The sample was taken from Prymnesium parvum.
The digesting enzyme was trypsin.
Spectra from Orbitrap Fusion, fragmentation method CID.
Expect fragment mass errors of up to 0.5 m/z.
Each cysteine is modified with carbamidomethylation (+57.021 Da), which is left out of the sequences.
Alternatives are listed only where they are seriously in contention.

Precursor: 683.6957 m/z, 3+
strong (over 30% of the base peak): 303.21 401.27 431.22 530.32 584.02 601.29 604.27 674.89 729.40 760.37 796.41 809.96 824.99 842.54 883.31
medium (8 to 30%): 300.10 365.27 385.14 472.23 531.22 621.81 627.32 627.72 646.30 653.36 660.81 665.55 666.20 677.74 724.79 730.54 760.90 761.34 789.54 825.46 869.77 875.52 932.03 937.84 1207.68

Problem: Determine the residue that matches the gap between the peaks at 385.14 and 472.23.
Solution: The gap comes to 87.09. The residue that fits is serine (S), residue mass 87.03.

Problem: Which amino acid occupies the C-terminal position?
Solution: R, that is, arginine.

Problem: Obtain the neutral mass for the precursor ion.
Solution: Neutral mass = 3 × (m/z − 1.00728) = 2048.065 Da.

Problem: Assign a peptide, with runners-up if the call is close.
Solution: AQGQSPQVSPQVLQAVQQR - 99%

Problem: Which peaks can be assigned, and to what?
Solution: 303.21 y2 | 365.27 y6^2+ | 385.14 b4 | 431.22 y3 | 472.23 b5 | 530.32 y4 | 531.22 y4 13C | 584.02 y10^2+ | 601.29 y5 | 604.27 b12^2+ | 627.72 y11^2+ | 660.81 b13^2+ | 677.74 p-H2O^3+ | 724.79 b14^2+ | 729.40 y6 | 730.54 y6 13C | 760.37 b15^2+ | 789.54 y14^2+ | 796.41 b8 | 809.96 b16^2+ | 825.46 y7-NH3 | 842.54 y7 | 883.31 b9 | 937.84 b18^2+ | 1207.68 b12

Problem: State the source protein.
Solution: Uncharacterized protein (AB1Y20_010973, A0AB34IP25), residues 191 to 209.

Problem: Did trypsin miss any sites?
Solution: None.

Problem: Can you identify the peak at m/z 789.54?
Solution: That peak, m/z 789.54, is y14^2+: the last 14 residues (PQVSPQVLQAVQQR), charge 2+.

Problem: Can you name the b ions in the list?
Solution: b4, b5, b8, b9, b12, b13, b14, b15, b16 and b18.